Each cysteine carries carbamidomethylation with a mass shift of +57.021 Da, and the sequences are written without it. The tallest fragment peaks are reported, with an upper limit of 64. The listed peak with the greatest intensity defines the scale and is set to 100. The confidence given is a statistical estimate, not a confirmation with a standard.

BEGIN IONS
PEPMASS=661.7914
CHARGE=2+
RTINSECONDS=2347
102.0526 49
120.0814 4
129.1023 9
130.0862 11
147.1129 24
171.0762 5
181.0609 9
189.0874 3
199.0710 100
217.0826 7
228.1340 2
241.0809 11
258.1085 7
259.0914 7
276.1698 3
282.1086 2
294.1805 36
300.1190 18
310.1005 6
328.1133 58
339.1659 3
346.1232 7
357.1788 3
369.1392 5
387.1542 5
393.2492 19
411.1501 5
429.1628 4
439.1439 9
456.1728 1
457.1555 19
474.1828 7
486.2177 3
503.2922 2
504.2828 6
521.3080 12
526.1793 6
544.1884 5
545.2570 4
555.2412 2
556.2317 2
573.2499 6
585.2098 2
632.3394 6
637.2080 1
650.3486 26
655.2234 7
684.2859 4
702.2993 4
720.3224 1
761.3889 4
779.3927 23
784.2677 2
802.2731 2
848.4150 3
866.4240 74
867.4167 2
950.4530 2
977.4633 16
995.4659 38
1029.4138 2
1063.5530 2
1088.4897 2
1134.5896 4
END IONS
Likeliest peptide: TN(-17.03)EESEEQVFK, fair, 75%
Precursor neutral mass: 1321.568 Da
Fragment ions: 147.11 = y1 +K | 294.18 = y2 +F | 393.25 = y3 +V | 521.31 = y4 +Q | 650.35 = y5 +E | 779.39 = y6 +E | 866.42 = y7 +S | 995.47 = y8 +E | 199.07 = b2 +TN(-17.03) | 328.11 = b3 +E | 457.16 = b4 +E | 544.19 = b5 +S | 802.27 = b7 +EE | 129.10 = y1-H2O | 130.09 = y1-NH3 | 276.17 = y2-H2O | 504.28 = y4-NH3 | 632.34 = y5-H2O | 761.39 = y6-H2O | 848.42 = y7-H2O | 977.46 = y8-H2O | 181.06 = b2-H2O | 310.10 = b3-H2O | 439.14 = b4-H2O | 526.18 = b5-H2O | 655.22 = b6-H2O | 784.27 = b7-H2O | 171.08 = a2 | 300.12 = a3 | 429.16 = a4 | 189.09 = int. ES-CO | 217.08 = int. ES | 228.13 = int. QV | 241.08 = int. EE-H2O | 258.11 = int. EQ | 259.09 = int. EE | 339.17 = int. EQV-H2O | 346.12 = int. EES | 357.18 = int. EQV | 474.18 = int. SEEQ | 486.22 = int. EEQV | 120.08 = immonium F

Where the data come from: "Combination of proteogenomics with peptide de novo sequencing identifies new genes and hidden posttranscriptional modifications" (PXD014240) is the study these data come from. Species sampled: Sordaria macrospora. Sample details: strain: R19027 (wild type); genotype: wild type; genome: PRJNA391581; material: mycelium; time: 7 days; medium: BMM liquid medium; method: trypsin digestion, pH 8. Protease used: trypsin.